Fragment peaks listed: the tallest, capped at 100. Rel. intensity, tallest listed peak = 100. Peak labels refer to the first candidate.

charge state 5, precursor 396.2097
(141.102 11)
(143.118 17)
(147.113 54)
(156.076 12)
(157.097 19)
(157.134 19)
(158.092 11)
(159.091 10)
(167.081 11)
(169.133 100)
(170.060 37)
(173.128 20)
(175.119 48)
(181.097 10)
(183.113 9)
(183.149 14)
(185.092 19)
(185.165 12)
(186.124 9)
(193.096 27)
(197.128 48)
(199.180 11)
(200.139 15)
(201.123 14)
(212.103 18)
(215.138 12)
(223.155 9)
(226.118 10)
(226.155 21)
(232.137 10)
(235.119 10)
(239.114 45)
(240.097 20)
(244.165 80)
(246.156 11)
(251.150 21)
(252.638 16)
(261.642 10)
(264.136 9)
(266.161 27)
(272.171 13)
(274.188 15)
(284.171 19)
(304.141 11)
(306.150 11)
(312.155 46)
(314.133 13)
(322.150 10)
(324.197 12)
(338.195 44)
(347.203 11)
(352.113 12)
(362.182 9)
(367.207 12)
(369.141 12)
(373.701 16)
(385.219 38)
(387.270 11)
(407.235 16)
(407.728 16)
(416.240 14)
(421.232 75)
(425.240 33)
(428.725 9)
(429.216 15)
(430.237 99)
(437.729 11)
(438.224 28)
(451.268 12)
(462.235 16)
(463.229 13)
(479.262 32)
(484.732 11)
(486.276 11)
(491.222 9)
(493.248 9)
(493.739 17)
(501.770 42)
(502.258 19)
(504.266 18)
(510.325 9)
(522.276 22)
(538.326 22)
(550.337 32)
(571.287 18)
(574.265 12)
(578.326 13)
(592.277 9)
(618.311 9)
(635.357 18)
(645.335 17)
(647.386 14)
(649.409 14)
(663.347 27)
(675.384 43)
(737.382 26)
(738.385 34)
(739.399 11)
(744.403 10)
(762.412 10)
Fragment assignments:
- 169.133: a2+
- 430.237: b8++
- 421.232: b8-H2O++
- 147.113: y1+
- 197.128: b2+
- 312.155: b3+
- 338.195: b6++
- 675.384: b6+
- 385.219: y3+
- 425.240: b4+
- 479.262: internal DLLH
- 438.224: y7-NH3++
- 266.161: y2-H2O+
- 522.276: y4+
- 538.326: b5+
- 284.171: y2+
- 504.266: y4-H2O+
- 635.357: y5+
- 252.638: y4-H2O++
- 373.701: y6-H2O++
- 647.386: a6+
- 314.133: internal SPE
- 367.207: y3-H2O+
- 437.729: y7-H2O++
- 304.141: internal HPS-H2O
- 322.150: internal HPS
- 261.642: y4++
- 510.325: a5+
Possible peptides:
1) PVDLLHPSPEQELHTHK	0.98
Modified residues: none | Elemental formula: C88H137N25O27 | Mass error: +0.3 ppm | Explained intensity: 42% | Backbone bonds with an ion: 11 of 16 | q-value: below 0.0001 | Source protein: 40S ribosomal protein S27 (PTTT1_LOCUS6119, A0A8J9S307) | Position in protein: 2-18 | Organism: Phaeodactylum tricornutum | Measured neutral mass: 1976.012 Da | Stretches of unproven order: P1-V2, P7-S8, P9-E12

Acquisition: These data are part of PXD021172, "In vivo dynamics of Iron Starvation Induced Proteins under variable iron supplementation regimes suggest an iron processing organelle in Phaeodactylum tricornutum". The sample was sourced from Phaeodactylum tricornutum. The proteins underwent trypsin digestion. Data acquired on Q Exactive Plus.